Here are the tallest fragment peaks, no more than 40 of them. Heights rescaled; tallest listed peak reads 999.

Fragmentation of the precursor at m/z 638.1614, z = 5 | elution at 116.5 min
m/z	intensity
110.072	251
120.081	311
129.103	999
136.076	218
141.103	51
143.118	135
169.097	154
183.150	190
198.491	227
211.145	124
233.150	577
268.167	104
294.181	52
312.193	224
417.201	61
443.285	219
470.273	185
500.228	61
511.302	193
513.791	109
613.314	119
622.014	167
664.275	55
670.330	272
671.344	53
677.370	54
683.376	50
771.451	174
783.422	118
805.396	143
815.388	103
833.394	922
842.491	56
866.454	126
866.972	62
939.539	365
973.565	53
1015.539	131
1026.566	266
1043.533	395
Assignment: AVKPAVLGTPHSLPHLMNPSISPAFLHLNK (tentative, 60%); else other (tentative, 40%)
Neutral mass: 3185.771 Da
Annotated peaks: Imm-H 110.07 | Imm-F 120.08 | y1-H2O 129.10 | b3-H2O²⁺ 141.10 | a2 143.12 | internal PAV 268.17 | y8²⁺ 470.27 | y4 511.30 | y9²⁺ 513.79 | b18³⁺ 622.01 | b20³⁺ 683.38 | y6 771.45 | y7 842.49 | b17-NH3²⁺ 866.97 | y8 939.54 | y9 1026.57

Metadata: Organism: Homo sapiens. HEK293 cells lysed in guanidine hydrochloride or RIPA buffer, digested, methyl-arginine peptides immunoenriched (including monomethyl-arginine), fractionated into 14 fractions; SILAC for knockdown/inhibitor experiments; nano-UPLC on Q Exactive. The sample: strain: HEK293; material: cells; fraction: 14. The proteins were cleaved with trypsin. The data were collected using HCD fragmentation.